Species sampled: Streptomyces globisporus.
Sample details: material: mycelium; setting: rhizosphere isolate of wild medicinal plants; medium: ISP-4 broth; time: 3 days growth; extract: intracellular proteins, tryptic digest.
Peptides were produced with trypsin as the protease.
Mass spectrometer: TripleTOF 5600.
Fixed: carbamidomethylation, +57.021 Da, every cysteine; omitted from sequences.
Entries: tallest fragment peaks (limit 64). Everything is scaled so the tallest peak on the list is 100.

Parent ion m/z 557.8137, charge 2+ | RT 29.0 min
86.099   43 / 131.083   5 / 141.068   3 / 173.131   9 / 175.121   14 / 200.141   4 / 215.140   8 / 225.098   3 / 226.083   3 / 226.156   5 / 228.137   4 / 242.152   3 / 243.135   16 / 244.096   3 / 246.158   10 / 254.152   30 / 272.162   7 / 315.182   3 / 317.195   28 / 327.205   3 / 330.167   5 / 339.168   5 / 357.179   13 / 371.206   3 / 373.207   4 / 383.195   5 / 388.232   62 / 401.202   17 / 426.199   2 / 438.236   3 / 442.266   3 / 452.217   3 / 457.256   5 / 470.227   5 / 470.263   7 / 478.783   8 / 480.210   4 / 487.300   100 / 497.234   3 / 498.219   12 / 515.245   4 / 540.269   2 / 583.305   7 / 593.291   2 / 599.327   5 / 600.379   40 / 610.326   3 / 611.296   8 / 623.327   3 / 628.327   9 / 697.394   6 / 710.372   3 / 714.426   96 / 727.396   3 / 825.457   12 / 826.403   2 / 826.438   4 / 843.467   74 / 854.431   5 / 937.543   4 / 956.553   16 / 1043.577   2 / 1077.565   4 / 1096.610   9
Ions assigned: 175.121 y1 +R, 246.158 y2 +A, 317.195 y3 +A, 388.232 y4 +A, 487.300 y5 +V, 600.379 y6 +L, 714.426 y7 +N, 843.467 y8 +E, 956.553 y9 +L, 478.783 y9++, 1043.577 y10 +S, 272.162 b3 +ASL, 401.202 b4 +E, 515.245 b5 +N, 628.327 b6 +L, 727.396 b7 +V, 371.206 y4-NH3, 470.263 y5-NH3, 697.394 y7-NH3, 825.457 y8-H2O, 826.438 y8-NH3, 141.068 b2-H2O, 254.152 b3-H2O, 383.195 b4-H2O, 497.234 b5-H2O, 498.219 b5-NH3, 610.326 b6-H2O, 611.296 b6-NH3, 710.372 b7-NH3, 131.083 a2, 373.207 a4, 215.140 int LE-CO, 242.152 int VAA, 243.135 int LE, 327.205 int NLV, 330.167 int SLE, 339.168 int LEN-H2O, 357.179 int LEN, 86.099 immonium L/I
Proposed peptide: ASLENLVAAAR
Est. probability: 99%
Theoretical neutral mass: 1113.6142 Da
Mass error: -1.2 ppm
Protein: 5-methyltetrahydropteroyltriglutamate--homocysteine methyltransferase (metE, A0ABN8VG45)
Protein positions: 753-763
Precursor neutral mass: 1113.613 Da